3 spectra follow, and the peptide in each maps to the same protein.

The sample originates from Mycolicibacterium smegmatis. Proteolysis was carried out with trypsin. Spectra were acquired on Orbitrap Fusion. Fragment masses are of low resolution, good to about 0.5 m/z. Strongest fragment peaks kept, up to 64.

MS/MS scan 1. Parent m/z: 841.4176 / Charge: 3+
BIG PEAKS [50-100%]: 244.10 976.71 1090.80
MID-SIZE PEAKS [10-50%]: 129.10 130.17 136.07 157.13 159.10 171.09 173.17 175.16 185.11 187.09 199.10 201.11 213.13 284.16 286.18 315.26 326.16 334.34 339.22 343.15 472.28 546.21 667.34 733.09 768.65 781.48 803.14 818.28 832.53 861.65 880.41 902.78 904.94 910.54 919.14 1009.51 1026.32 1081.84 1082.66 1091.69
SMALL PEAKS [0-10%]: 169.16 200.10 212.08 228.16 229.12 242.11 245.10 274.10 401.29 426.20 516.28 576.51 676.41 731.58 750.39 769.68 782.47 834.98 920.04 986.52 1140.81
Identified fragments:
m/z 157.13: y1-H2O
m/z 169.16: b2-H2O
m/z 175.16: y1
m/z 187.09: b2
m/z 228.16: y2-H2O
m/z 244.10: b3
m/z 334.34: y7^2+
m/z 343.15: b4
m/z 401.29: b8^2+
m/z 472.28: b5
m/z 667.34: y7
m/z 733.09: y13^2+
m/z 768.65: y14^2+
m/z 781.48: y8
m/z 818.28: y15^2+
m/z 861.65: y16^2+
m/z 880.41: y9
m/z 919.14: y17^2+
m/z 976.71: y18^2+
m/z 1026.32: y19^2+
m/z 1090.80: y20^2+
Best hit: DAGVEVDDSVANRWQVNPGPVAAR
Certainty: firm, 99%
Could also be: none

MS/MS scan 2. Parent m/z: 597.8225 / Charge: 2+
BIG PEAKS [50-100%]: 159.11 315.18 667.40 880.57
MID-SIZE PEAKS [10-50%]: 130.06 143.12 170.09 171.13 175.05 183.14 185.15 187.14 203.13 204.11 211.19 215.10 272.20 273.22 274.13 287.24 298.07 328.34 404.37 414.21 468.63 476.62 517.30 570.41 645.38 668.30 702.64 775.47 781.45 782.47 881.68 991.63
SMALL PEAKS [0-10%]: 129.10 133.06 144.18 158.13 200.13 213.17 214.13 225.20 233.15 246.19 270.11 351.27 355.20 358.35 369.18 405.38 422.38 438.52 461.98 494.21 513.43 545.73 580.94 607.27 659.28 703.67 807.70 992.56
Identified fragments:
m/z 158.13: y1-NH3
m/z 175.05: y1
m/z 246.19: y2
m/z 287.24: a2
m/z 298.07: b2-NH3
m/z 315.18: b2
m/z 414.21: b3
m/z 513.43: y5
m/z 570.41: y6
m/z 607.27: b5-H2O
m/z 667.40: y7
m/z 668.30: y7 M+1
m/z 781.45: y8
m/z 782.47: y8 M+1
m/z 880.57: y9
m/z 881.68: y9 M+1
Best hit: WQVNPGPVAAR
Certainty: firm, 99%
Could also be: none

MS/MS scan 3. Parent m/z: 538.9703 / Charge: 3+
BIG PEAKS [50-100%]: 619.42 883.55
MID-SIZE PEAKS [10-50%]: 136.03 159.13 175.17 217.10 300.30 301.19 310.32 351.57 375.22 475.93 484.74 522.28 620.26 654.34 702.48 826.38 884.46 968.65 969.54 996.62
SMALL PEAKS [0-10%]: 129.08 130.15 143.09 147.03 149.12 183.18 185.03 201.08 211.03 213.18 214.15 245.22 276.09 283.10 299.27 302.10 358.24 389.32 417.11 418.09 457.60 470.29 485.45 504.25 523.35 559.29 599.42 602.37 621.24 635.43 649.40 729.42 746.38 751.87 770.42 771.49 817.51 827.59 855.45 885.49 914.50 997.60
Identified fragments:
m/z 143.09: a2
m/z 175.17: y1
m/z 310.32: y5^2+
m/z 358.24: y3-NH3
m/z 375.22: y3
m/z 504.25: y4-H2O
m/z 522.28: y4
m/z 523.35: y4 M+1
m/z 602.37: y5-NH3
m/z 619.42: y5
m/z 620.26: y5 M+1
m/z 654.34: b6
m/z 826.38: b8
m/z 883.55: b9
m/z 884.46: b9 M+1
m/z 996.62: b10
m/z 997.60: b10 M+1
Best hit: LGVRLDGDGLPFTVR
Certainty: firm, 99%
Could also be: none

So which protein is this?
3-phosphoshikimate 1-carboxyvinyltransferase (aroA, I7FZ07).

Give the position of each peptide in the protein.
LGVRLDGDGLPFTVR (152-166), DAGVEVDDSVANRWQVNPGPVAAR (225-248), WQVNPGPVAAR (238-248).

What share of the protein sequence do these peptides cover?
The sequence coverage is 39 of 449 residues, equal to 9%.